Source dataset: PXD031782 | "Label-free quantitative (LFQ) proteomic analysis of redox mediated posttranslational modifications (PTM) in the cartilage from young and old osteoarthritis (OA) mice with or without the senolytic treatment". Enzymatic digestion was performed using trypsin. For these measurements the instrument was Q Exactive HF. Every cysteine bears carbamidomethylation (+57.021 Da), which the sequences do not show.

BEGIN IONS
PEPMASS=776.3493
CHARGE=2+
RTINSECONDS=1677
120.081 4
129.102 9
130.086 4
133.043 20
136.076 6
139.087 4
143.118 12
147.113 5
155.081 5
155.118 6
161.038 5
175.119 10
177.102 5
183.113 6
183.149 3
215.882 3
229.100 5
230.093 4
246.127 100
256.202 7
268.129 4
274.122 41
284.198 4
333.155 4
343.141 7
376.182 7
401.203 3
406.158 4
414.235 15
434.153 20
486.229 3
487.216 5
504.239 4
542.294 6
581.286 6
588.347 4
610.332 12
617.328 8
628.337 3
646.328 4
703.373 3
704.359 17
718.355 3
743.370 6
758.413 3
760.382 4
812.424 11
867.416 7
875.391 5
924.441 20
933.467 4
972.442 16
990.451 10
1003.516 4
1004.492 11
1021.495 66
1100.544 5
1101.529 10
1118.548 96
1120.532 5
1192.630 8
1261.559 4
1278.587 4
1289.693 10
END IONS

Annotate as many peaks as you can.
147.11 -> y1 +K; 376.18 -> y3 +ND; 504.24 -> y4 +Q; 617.33 -> y5 +L; 704.36 -> y6 +S; 867.42 -> y7 +Y; 924.44 -> y8 +G; 1021.50 -> y9 +P; 1118.55 -> y10 +P; 1278.59 -> y11 +C; 274.12 -> b2 +CI; 434.15 -> b3 +C; 129.10 -> y1-H2O; 130.09 -> y1-NH3; 486.23 -> y4-H2O; 487.22 -> y4-NH3; 1100.54 -> y10-H2O; 1101.53 -> y10-NH3; 1261.56 -> y11-NH3; 133.04 -> a1; 246.13 -> a2; 406.16 -> a3; 155.08 -> PG internal; 136.08 -> imm Y

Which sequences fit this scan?
CICPPGYSLQNDK (confidence 0.99)

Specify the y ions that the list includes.
y1, y3, y4, y5, y6, y7, y8, y9, y10 and y11.

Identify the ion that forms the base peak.
That peak, m/z 246.127, is a2: the first 2 residues (CI), charge 1+, minus CO.

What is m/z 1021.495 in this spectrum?
Peak m/z 1021.495 -> y9: the last 9 residues (PGYSLQNDK), charge 1+.